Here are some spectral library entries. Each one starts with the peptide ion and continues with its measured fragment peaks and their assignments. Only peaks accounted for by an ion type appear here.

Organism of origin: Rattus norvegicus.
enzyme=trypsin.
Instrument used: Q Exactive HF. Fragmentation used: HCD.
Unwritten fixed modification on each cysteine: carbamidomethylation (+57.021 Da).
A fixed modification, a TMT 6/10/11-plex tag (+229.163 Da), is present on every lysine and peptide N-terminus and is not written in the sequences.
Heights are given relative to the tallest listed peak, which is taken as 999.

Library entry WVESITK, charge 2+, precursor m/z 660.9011
102.06 63 Imm-E
159.09 26 Imm-W
230.17 702 cleaved tag
376.28 999 y1
416.25 76 b1
477.32 29 y2
515.32 35 b2
590.41 87 y3
651.90 32 precursor-H2O++
677.44 27 y4
806.49 38 y5
905.54 55 y6
Reliability: firm

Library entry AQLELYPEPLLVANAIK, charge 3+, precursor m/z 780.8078
136.08 172 Imm-Y
183.15 147 internal PL-CO
199.11 50 internal PE-CO
211.14 197 internal PL
227.10 311 internal PE
230.17 321 cleaved tag
324.16 118 internal PEP
324.23 167 internal PLL
376.28 565 y1
437.24 196 internal PEPL
489.36 438 y2
550.32 78 internal PEPLL
560.40 192 y3
671.40 179 b4
674.44 348 y4
728.45 49 y5-NH3
745.48 407 y5
784.48 384 b5
827.52 53 y6-NH3
844.55 225 y6
947.54 999 b6
957.64 56 y7
1167.77 62 y9
1173.64 438 b8
1383.77 60 b10
Reliability: firm